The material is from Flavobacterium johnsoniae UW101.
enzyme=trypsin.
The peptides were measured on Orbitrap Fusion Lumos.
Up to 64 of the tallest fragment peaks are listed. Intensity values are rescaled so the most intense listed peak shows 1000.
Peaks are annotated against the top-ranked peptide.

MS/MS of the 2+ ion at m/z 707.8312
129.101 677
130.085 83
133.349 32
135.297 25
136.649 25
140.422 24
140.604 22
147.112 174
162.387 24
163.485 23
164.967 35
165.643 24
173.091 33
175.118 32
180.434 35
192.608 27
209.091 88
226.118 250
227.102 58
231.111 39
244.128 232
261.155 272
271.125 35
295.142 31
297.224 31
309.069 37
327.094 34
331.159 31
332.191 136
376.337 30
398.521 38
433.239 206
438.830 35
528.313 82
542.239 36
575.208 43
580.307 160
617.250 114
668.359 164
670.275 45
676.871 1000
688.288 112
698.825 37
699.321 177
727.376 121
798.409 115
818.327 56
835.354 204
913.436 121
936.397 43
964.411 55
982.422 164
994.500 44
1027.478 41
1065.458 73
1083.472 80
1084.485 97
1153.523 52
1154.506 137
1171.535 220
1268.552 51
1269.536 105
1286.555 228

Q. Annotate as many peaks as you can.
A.
mz,ion
129.101,y1-18
130.085,y1-17
147.112,y1
173.091,internal TA
226.118,b2-18
227.102,b2-17
244.128,b2
261.155,y2
295.142,internal FF
331.159,b3
332.191,y3
433.239,y4
542.239,b10^2
580.307,y5
617.250,b6
670.275,b7-18
688.288,b7
698.825,precursor-18^2
699.321,precursor-17^2
727.376,y6
798.409,y7
818.327,b8-17
835.354,b8
913.436,y8
964.411,b9-18
982.422,b9
1027.478,y9
1065.458,b10-18
1083.472,b10
1153.523,y11-18
1154.506,b11
1171.535,y11
1268.552,b12
1269.536,y12-17
1286.555,y12

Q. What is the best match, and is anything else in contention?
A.
1. KDSGNDAFFTANK [0.99]

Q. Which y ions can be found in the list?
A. y1, y2, y3, y4, y5, y6, y7, y8, y9, y11 and y12.